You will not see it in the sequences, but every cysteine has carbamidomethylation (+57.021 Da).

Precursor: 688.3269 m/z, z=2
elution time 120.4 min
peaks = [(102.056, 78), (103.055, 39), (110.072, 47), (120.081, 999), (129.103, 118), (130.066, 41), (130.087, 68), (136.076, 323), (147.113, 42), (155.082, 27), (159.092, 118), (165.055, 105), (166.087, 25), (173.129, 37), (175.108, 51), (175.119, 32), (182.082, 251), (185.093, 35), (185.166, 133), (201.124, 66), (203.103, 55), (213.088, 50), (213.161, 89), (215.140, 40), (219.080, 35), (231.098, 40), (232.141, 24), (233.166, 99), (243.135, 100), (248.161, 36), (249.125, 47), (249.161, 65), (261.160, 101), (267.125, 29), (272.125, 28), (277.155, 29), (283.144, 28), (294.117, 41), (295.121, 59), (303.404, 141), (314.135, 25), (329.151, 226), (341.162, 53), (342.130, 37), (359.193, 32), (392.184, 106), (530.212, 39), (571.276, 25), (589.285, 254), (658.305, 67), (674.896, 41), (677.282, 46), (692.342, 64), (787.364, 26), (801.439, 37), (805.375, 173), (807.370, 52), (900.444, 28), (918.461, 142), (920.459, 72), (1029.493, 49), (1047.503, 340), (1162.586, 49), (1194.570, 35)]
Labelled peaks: 182.082 y1 +Y, 329.151 y2 +F, 571.276 y4 +LE, 658.305 b6, 805.375 b7 +F, 918.461 b8 +L, 1047.503 b9 +E, 1194.570 b10 +F, 787.364 b7-H2O, 900.444 b8-H2O, 1029.493 b9-H2O, 215.140 internal LE-CO, 233.166 internal FL-CO, 243.135 internal LE, 261.160 internal FL, 314.135 internal PTD, 530.212 internal PTDSE, 677.282 internal PTDSEF, 102.056 imm(E), 120.081 imm(F), 136.076 imm(Y)
Suggested sequence: KPTDSEFLEFY (99%)
Modifications: none
Mass error: +3.6 ppm
Backbone bonds with an ion: 5 of 10
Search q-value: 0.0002
Precursor neutral mass: 1374.639 Da
Order not fixed by the main ion series: K1-E6

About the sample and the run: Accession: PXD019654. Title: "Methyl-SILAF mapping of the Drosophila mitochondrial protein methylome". Taxonomy: Drosophila melanogaster. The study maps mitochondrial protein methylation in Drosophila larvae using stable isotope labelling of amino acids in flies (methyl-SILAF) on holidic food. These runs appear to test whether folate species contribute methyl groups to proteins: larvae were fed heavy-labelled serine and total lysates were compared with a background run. Proteolytic enzyme: trypsin. For these spectra the fragmentation method was HCD.